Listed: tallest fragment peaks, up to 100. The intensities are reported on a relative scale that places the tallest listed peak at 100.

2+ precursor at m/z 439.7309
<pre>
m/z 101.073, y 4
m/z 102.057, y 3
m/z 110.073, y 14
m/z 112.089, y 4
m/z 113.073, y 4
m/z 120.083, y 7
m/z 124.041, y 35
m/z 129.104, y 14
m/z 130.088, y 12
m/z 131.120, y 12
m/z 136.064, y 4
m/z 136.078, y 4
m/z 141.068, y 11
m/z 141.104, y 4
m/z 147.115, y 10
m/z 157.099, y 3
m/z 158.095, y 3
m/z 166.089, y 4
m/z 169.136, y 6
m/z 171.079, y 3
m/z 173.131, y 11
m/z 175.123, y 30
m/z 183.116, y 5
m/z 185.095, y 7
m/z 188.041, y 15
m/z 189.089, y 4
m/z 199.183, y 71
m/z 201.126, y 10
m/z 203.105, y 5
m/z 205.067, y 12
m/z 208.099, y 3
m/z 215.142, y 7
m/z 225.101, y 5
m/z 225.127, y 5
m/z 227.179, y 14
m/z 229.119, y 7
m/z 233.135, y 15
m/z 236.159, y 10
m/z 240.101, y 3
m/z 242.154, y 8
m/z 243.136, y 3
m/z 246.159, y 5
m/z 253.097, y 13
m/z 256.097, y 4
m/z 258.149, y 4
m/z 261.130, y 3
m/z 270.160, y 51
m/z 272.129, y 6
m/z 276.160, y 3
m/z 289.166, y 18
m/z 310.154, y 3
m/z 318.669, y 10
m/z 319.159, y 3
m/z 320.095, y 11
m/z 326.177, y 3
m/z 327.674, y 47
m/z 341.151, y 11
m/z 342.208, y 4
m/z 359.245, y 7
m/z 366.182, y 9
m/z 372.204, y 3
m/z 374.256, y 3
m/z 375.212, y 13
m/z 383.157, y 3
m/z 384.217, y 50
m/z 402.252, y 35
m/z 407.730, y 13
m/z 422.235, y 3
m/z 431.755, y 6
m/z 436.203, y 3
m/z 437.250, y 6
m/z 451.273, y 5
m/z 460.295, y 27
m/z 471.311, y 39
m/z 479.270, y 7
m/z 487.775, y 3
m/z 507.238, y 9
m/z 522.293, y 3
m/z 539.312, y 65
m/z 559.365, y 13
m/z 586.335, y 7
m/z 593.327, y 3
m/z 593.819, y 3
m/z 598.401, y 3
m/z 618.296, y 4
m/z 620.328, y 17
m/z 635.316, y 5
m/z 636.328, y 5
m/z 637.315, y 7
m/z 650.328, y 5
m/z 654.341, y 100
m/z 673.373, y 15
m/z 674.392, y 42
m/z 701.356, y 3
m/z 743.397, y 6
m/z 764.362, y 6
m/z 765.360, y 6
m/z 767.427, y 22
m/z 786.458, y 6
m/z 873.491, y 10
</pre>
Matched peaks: 175.123 [y1 +R], 246.159 [y2 +A], 359.245 [y3 +L], 460.295 [y4 +T], 559.365 [y5 +V], 674.392 [y6 +D], 205.067 [b2 +GM[Oxidation]], 320.095 [b3 +D], 158.095 [y1-NH3], 141.068 [b2-CH4SO], 256.097 [b3-CH4SO], 407.730 [p-CH4SO++], 112.089 [immonium R-NH3]
Putative IDs: {"GM[Oxidation]DVTLAR": 0.90}
Calculated mass: 877.4328 Da
Precursor error: +16.5 ppm
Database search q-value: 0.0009
Order not fixed by the main ion series: G1-M2
Likely interfering peptide: IQTTSLSDPAKR (3+, m/z 439.58): 242.154 [b2], 374.256 [y3], 471.311 [y4], 586.335 [y5], 673.373 [y6], 786.458 [y7], 873.491 [y8]

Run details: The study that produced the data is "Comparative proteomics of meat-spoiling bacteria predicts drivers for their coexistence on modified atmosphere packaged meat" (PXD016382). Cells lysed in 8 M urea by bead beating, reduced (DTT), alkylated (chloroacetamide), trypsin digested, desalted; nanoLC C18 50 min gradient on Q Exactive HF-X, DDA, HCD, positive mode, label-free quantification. The sample was digested using trypsin. These are HCD spectra acquired on Q Exactive HF-X.